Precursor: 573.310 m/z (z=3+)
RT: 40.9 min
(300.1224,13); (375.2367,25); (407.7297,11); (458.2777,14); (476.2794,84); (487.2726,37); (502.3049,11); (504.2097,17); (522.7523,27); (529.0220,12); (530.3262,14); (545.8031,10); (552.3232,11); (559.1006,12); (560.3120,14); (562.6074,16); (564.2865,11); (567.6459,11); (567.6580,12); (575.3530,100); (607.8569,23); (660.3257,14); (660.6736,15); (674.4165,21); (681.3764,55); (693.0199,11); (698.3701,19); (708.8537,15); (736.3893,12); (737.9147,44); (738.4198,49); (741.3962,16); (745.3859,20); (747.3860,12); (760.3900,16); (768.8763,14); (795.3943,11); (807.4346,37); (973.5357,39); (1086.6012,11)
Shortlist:
* NELM[Oxidation]KLPSDVVTTVR (confident)
Calculated monoisotopic mass: 1716.9080 Da; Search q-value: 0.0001; Species: Bos taurus; Precursor neutral mass: 1716.908 Da; Order not fixed by the main ion series: N1-E2, P7-D9, T13-R15
Peak assignments:
375.2367,y3
458.2777,y4-18
476.2794,y4
487.2726,y9^2
502.3049,LM[Oxidation]KL internal
504.2097,b4
522.7523,b9^2
575.3530,y5
607.8569,y11^2
674.4165,y6
681.3764,y12^2
737.9147,y13^2
738.4198,y13^2 isotope
745.3859,b6
973.5357,y9
1086.6012,y10

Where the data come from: In terms of species, the sample is from Bos taurus. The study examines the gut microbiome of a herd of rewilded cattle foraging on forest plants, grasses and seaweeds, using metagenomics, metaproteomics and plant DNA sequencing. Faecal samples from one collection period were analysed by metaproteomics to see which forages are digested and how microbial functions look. The sample: material: feces; setting: rewilded free-ranging herd, forest and coastal foraging; extract: microbial cell protein, in-gel tryptic digest. Digest: trypsin. The instrument in this experiment was timsTOF Pro.